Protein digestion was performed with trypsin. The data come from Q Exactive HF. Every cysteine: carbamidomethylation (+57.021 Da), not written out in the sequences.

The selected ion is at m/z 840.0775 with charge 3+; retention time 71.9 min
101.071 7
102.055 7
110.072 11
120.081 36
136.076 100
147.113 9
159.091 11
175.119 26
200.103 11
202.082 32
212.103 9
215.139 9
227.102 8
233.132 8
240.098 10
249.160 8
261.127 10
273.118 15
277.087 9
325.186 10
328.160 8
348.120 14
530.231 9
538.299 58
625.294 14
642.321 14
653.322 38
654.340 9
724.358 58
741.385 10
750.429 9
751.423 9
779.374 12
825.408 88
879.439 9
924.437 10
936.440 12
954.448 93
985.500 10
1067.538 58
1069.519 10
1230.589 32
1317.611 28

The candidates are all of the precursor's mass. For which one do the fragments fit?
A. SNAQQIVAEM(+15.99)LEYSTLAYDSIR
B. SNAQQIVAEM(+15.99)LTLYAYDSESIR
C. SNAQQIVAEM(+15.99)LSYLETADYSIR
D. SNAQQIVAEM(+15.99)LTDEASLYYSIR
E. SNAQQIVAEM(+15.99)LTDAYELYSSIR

The answer is C.

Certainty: firm
Peak identities:
175.119	y1
538.299	y4
653.322	y5
724.358	y6
825.408	y7
954.448	y8
1067.538	y9
1230.589	y10
1317.611	y11
202.082	b2
273.118	b3
642.321	b6
741.385	b7
936.440	y8-H2O
625.294	b6-NH3
924.437	b9-NH3
200.103	internal AQ
233.132	internal M(+15.99)L-CO
261.127	internal M(+15.99)L
277.087	internal EM(+15.99)
328.160	internal AQQ
348.120	internal AEM(+15.99)
101.071	imm. Q
102.055	imm. E
136.076	imm. Y